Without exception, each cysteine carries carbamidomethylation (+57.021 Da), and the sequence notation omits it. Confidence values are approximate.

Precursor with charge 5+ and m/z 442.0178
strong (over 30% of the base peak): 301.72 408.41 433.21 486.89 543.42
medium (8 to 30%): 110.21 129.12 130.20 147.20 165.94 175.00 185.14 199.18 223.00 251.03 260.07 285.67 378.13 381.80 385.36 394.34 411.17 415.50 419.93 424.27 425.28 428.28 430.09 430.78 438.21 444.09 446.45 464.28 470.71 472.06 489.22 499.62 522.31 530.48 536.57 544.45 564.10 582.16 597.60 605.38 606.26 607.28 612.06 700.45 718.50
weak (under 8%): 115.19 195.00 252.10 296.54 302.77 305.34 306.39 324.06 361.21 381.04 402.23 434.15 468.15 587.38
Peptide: GGHGEGSESADHLIAADGTLRR [confident]
Modifications: none; Molecular formula: C89H144N32O34; Theoretical neutral mass: 2205.0523 Da; Explained intensity: 27%; Backbone bonds with an ion: 8 of 21; Residues whose order the peaks leave open: H3-E5, G6-S7, E8-D11, I14-D17, G18-R21
Matched peaks: immonium H = 110.21 | b_2 = 115.19 | y_1 = 175.00 | y_5(2+) = 301.72 | y_11(3+) = 408.41 | b_5 = 438.21 | y_9(2+) = 486.89 | y_10(2+) = 543.42 | b_7 = 582.16 | y_11(2+) = 612.06

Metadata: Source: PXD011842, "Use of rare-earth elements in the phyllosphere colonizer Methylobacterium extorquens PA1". The specimen is from Methylorubrum extorquens PA1. Sample conditions: strain: PA1; material: bacterial cells; setting: in planta (Arabidopsis thaliana phyllosphere). For digestion, trypsin was used. The mass spectrometer used was Orbitrap Fusion, with HCD as the fragmentation method. The fragment scans are low resolution (about ±0.5 m/z).